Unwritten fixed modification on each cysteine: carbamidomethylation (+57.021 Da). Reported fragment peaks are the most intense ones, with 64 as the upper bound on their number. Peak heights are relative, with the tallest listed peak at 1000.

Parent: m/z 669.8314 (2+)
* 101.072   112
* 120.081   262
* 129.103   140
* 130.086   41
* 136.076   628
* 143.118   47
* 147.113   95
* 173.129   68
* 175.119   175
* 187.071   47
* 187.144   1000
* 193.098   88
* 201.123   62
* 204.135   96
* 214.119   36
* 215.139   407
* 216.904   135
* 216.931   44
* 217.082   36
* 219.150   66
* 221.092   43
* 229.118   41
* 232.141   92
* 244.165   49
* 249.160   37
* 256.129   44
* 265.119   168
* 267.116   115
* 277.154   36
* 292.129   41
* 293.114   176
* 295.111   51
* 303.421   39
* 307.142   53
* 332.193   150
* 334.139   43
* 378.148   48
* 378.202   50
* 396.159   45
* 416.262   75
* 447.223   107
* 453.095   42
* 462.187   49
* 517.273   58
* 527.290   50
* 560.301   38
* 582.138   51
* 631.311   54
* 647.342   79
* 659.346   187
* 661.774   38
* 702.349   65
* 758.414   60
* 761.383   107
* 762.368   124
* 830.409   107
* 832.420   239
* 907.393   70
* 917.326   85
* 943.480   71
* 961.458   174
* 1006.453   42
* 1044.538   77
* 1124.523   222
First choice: MYTIQANPSGTR
Confidence: 99%
Runners-up: n/a
Molecular formula: C56H91N17O19S; Precursor mass error: +6.3 ppm; Explained intensity: 24%; Backbone bonds with an ion: 8 of 11; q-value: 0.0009; Precursor neutral mass: 1337.648 Da; Residues whose order the peaks leave open: M1-Y2, P8-S9, G10-T11
Explained peaks: 175.12: y1 +R; 517.27: y5; 631.31: y6 +N; 702.35: y7 +A; 830.41: y8 +Q; 943.48: y9 +I; 1044.54: y10 +T; 295.11: b2 +MY; 396.16: b3 +T; 1006.45: b9; 378.15: b3-H2O; 267.12: a2; 378.20: YTI internal; 101.07: imm Q; 136.08: imm Y

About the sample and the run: Digestion enzyme: trypsin. Fragmentation | HCD.